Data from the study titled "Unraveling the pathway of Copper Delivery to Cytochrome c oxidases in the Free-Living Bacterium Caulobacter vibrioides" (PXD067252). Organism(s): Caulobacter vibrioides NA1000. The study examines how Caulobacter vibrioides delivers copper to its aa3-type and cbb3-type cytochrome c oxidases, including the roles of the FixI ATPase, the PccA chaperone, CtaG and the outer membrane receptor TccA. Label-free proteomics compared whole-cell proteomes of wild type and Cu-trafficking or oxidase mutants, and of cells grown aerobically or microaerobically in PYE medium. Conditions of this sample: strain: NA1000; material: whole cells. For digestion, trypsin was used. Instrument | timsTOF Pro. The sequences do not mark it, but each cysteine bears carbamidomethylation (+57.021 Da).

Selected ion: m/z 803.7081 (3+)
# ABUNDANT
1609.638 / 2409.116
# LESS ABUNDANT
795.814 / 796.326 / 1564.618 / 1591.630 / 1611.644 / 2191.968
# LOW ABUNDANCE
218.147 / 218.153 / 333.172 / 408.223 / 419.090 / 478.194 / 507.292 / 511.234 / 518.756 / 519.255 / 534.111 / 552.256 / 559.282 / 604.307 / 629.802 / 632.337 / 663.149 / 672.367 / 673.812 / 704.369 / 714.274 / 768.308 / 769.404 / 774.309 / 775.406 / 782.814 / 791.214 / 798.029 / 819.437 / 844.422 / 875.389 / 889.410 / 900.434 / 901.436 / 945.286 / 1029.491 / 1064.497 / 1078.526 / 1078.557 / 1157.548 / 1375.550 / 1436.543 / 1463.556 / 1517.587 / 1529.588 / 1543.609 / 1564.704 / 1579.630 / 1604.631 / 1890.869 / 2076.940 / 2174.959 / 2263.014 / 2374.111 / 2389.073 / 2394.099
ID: TRAETIGDGYSTQEMHLWDAK, confident
Mods: none
Elemental formula: C103H157N29O36S
Theoretical neutral mass: 2408.1067 Da
Mass error: -1.7 ppm
Backbone bonds with an ion: 15 of 20
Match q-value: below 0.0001
Source protein: Acyl-CoA thioesterase II (CCNA_02557, A0A0H3CCF3)
Organism: Caulobacter vibrioides
Residues the ladder does not order: T1-T5, G7-D8
What each peak is:
m/z 218.147: y_2
m/z 333.172: y_3
m/z 511.234: internal EMHL
m/z 519.255: y_4
m/z 552.256: internal HLWD
m/z 559.282: b_5
m/z 629.802: y_10 2+
m/z 632.337: y_5
m/z 672.367: b_6
m/z 769.404: y_6
m/z 798.029: p-NH3 3+
m/z 844.422: b_8
m/z 889.410: b_16 2+
m/z 900.434: y_7
m/z 901.436: b_9
m/z 1029.491: y_8
m/z 1064.497: b_10
m/z 1157.548: y_9
m/z 1890.869: b_17
m/z 2076.940: b_18
m/z 2174.959: b_19-NH3
m/z 2191.968: b_19
m/z 2263.014: b_20
m/z 2409.116: p